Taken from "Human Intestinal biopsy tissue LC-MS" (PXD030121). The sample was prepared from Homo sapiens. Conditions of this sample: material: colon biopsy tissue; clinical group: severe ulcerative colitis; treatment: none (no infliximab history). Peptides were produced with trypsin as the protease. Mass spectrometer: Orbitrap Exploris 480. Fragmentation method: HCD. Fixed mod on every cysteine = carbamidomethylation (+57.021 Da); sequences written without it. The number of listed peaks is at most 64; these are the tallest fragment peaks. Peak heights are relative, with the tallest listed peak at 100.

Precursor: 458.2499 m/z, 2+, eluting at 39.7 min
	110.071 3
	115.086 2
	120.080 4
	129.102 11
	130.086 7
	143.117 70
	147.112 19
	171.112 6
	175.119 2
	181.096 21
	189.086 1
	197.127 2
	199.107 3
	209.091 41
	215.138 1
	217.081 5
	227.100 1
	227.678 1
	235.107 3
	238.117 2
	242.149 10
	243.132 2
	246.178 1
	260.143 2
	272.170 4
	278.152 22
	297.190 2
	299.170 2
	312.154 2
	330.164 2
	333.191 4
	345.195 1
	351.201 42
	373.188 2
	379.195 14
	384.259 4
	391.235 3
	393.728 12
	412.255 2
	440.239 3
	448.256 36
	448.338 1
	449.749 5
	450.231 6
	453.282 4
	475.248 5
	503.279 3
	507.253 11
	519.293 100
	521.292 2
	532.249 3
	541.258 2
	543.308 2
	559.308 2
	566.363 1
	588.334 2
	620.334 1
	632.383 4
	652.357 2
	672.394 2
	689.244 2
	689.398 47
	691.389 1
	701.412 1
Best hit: EPGIAGLMK, 99%
Formula: C40H70N10O12S
Precursor error: -4.7 ppm
Explained intensity: 73%
Bonds covered: 7 of 8
Order not fixed by the main ion series: G3-I4
Marked peaks: 519.293 y5 | 143.117 internal-GI-CO | 689.398 y7 | 209.091 b2-H2O | 448.256 y4 | 278.152 y2 | 147.112 y1 | 379.195 b4-H2O | 393.728 y8²⁺ | 129.102 y1-H2O | 507.253 b6-H2O | 242.149 internal-GIA | 130.086 y1-NH3 | 171.112 internal-GI | 450.231 b5-H2O | 391.235 y3 | 199.107 a2 | 373.188 internal-AGLM | 260.143 y2-H2O | 299.170 internal-GIAG | 620.334 b7-H2O | 227.100 b2